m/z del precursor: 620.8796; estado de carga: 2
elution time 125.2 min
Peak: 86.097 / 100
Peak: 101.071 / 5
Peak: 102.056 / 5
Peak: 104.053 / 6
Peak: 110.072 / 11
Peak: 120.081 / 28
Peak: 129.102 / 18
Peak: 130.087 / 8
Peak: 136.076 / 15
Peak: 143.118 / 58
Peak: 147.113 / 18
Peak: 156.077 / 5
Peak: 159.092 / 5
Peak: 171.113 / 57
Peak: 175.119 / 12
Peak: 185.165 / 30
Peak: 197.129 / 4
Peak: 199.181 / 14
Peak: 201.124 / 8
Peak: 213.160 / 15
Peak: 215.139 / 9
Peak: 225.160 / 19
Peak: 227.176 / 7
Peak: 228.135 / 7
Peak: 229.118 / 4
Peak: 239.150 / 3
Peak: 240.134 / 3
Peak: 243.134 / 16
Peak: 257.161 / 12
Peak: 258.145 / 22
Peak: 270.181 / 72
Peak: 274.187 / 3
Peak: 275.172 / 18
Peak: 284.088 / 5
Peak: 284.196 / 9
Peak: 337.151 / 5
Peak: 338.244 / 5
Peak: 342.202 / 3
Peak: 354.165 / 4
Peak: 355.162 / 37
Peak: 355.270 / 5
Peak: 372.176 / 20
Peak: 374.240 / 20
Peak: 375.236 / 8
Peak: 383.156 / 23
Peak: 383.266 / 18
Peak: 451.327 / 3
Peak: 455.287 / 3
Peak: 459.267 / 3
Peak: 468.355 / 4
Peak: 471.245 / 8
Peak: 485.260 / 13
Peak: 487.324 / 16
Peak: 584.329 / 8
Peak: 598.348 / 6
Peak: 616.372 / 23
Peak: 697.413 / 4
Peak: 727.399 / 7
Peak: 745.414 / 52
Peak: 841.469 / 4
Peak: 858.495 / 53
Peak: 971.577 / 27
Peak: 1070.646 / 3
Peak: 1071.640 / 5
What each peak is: 86.097: imm(L/I), 101.071: imm(Q), 102.056: imm(E), 129.102: y1-H2O, 130.087: y1-NH3, 143.118: a2, 147.113: y1, 171.113: b2, 185.165: int. IV-CO, 199.181: int. LL-CO, 213.160: int. IV, 215.139: int. LE-CO, 227.176: int. LL, 228.135: int. VQ, 243.134: int. LE, 257.161: y2-H2O, 258.145: y2-NH3, 270.181: b3, 275.172: y2, 342.202: int. ELV, 354.165: int. LEE-H2O, 355.270: a4, 372.176: int. LEE, 374.240: y3, 383.266: b4, 455.287: int. VLLE, 471.245: int. EELV, 485.260: int. LLEE, 487.324: y4, 616.372: y5, 727.399: y6-H2O, 745.414: y6, 841.469: y7-NH3, 858.495: y7, 971.577: y8, 1070.646: y9
Best candidate: GIVLLEELVQK
How sure: 99%
Modified residues: none | Elemental formula: C57H101N13O17 | Calculated monoisotopic mass: 1239.7438 Da | Mass error: +0.7 ppm | Matched intensity: 75% | Bonds covered: 9 of 10 | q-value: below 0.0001 | Organism: Dicentrarchus labrax | Observed mass: 1239.745 Da | Order not fixed by the main ion series: G1-I2

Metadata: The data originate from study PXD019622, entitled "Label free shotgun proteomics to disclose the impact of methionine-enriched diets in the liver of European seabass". The sample is from Dicentrarchus labrax. Conditions of this sample: material: liver; time: 85 days of feeding. For digestion, trypsin was used. The mass spectrometer was Q Exactive.